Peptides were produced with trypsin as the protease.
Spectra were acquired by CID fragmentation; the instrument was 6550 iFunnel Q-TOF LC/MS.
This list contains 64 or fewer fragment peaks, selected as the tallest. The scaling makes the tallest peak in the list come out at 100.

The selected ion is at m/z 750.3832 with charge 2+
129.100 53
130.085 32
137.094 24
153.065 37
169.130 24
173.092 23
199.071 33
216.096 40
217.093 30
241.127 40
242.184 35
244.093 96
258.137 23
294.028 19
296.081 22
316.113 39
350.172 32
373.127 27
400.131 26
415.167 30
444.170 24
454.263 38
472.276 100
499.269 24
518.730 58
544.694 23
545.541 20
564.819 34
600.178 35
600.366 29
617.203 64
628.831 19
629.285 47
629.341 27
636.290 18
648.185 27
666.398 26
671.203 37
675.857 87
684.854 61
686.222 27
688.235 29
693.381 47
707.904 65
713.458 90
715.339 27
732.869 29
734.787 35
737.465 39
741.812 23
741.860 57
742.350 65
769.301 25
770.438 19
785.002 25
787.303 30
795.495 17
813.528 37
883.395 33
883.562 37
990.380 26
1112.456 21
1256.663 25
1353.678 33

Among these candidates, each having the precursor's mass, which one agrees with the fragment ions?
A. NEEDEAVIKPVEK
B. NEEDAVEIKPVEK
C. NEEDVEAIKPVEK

NEEDEAVIKPVEK, labeled A.

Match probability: 99%
Fragment ions: y1-NH3 (130.085), a2 (216.096), b2 (244.093), internal DEA (316.113), y4-H2O (454.263), y4 (472.276), b5-NH3 (600.178), y5 (600.366), b5 (617.203), y11++ (628.831), b6-NH3 (671.203), y12-NH3++ (684.854), b6 (688.235), y6 (713.458), precursor-NH3++ (741.860), b7-H2O (769.301), b7 (787.303), y7-NH3 (795.495), y8 (883.562), y11 (1256.663), b12 (1353.678)